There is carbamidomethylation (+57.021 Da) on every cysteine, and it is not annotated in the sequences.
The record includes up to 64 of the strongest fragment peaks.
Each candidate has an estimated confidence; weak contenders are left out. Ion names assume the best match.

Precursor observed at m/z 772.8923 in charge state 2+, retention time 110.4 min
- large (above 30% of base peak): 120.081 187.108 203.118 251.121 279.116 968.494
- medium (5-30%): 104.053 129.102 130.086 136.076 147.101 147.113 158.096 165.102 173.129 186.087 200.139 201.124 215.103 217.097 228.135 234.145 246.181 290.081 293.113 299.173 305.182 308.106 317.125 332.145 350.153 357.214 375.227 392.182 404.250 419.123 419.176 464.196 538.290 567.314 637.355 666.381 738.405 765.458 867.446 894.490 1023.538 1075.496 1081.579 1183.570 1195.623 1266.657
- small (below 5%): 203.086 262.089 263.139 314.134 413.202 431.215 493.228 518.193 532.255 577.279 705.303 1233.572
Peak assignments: 104.053 = imm(M) | 120.081 = imm(F) | 129.102 = y1-H2O | 130.086 = y1-NH3 | 136.076 = imm(Y) | 147.113 = y1 | 173.129 = internal-TV-CO | 186.087 = internal-AN | 200.139 = internal-NL-CO | 201.124 = internal-TV | 203.086 = internal-MA | 228.135 = internal-NL | 246.181 = y2 | 251.121 = a2 | 263.139 = internal-VY | 279.116 = b2 | 293.113 = internal-YE | 299.173 = internal-ANL | 317.125 = internal-MAN | 332.145 = b3-H2O | 350.153 = b3 | 357.214 = y3-H2O | 375.227 = y3 | 392.182 = internal-VYE | 431.215 = internal-TETV | 464.196 = b4 | 493.228 = internal-ETVY | 538.290 = y4 | 577.279 = b5 | 637.355 = y5 | 738.405 = y6 | 867.446 = y7 | 968.494 = y8 | 1081.579 = y9 | 1195.623 = y10 | 1266.657 = y11
Rank 1: FMANLTETVYEVK
Reliability: very strong
Calculated mass: 1543.7592 Da
Precursor mass error: +7.0 ppm
Share of listed intensity explained: 62%
Backbone bonds with an ion: 11 of 12
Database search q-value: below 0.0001
Protein: Dynein-1-beta heavy chain, flagellar inner arm I1 complex (DHC10, Q9MBF8)
Residues: 164-176
Neutral mass: 1543.770 Da
Probably co-isolated: DVFCEEVVYVASK, charge 2, m/z 772.87; its peaks: 215.103 = b2 | 234.145 = y2 | 305.182 = y3 | 404.250 = y4 | 567.314 = y5 | 666.381 = y6 | 894.490 = y8 | 1023.538 = y9 | 1183.570 = y10

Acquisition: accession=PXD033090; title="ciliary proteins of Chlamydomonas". Sample organism: Chlamydomonas reinhardtii. Sample conditions: strain: 21gr (CC-1690, mt+); genotype: wild type; material: cilia. Proteolysis was carried out with trypsin. Fragmentation: HCD; instrument: Q Exactive HF.